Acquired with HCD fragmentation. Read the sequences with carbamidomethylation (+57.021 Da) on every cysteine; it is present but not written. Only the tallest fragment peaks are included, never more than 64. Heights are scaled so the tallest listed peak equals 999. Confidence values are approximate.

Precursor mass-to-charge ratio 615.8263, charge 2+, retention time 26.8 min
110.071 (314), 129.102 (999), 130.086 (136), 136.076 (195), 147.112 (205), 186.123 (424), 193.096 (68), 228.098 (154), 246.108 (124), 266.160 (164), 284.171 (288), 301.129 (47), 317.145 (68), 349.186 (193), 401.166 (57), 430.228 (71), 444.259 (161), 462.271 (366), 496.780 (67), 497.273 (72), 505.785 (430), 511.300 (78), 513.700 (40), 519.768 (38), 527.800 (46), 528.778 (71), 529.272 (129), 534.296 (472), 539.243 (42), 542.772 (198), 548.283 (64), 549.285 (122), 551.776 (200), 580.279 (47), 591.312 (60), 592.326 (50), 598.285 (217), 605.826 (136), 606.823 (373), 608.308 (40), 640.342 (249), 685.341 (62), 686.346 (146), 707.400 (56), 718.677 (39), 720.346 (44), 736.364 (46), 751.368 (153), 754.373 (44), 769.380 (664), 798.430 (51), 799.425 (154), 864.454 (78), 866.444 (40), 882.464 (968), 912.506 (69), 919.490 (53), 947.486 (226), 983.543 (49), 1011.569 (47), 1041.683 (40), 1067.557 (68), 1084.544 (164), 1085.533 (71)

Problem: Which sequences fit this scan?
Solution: YGKLEENLHK [99%]

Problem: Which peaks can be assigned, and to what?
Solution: 110.071 is imm(H) | 129.102 is y1-H2O | 130.086 is y1-NH3 | 136.076 is imm(Y) | 147.112 is y1 | 186.123 is int GK | 193.096 is a2 | 266.160 is y2-H2O | 284.171 is y2 | 349.186 is b3 | 444.259 is b4-H2O | 462.271 is b4 | 496.780 is y8-H2O++ | 497.273 is y8-NH3++ | 505.785 is y8++ | 511.300 is y4 | 534.296 is y9++ | 542.772 is b9++ | 591.312 is b5 | 606.823 is p-H2O++ | 640.342 is y5 | 720.346 is b6 | 751.368 is y6-H2O | 769.380 is y6 | 864.454 is y7-H2O | 882.464 is y7 | 919.490 is a8 | 947.486 is b8 | 1084.544 is b9
Further peaks fit a co-eluting peptide: SSAALIHHYTK (2+), giving 246.108 is b3 | 317.145 is b4 | 430.228 is b5 | 548.283 is y4 | 685.341 is y5